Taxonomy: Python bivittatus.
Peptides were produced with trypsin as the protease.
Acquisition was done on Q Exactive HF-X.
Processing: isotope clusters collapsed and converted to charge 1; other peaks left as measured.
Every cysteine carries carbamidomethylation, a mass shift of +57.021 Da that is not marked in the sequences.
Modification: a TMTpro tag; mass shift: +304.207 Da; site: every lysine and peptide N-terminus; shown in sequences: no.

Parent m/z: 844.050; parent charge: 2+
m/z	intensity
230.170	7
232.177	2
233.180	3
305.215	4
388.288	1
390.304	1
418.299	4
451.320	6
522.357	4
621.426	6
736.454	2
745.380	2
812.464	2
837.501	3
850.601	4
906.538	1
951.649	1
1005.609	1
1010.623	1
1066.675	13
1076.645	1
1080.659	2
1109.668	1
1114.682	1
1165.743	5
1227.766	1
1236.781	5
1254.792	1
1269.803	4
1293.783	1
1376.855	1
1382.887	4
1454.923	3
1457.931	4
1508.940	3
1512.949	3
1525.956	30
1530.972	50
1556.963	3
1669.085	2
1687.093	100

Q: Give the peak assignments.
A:
451.320 → y1 +K
522.357 → y2 +A
621.426 → y3 +V
736.454 → y4 +D
837.501 → y5 +T
1269.803 → y6 +K
418.299 → b1 +L
850.601 → b2 +K
951.649 → b3 +T
1066.675 → b4 +D
1165.743 → b5 +V
1236.781 → b6 +A
390.304 → a1
1687.093 → prec
305.215 → tag ion

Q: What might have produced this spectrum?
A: LKTDVAK - firm, 99%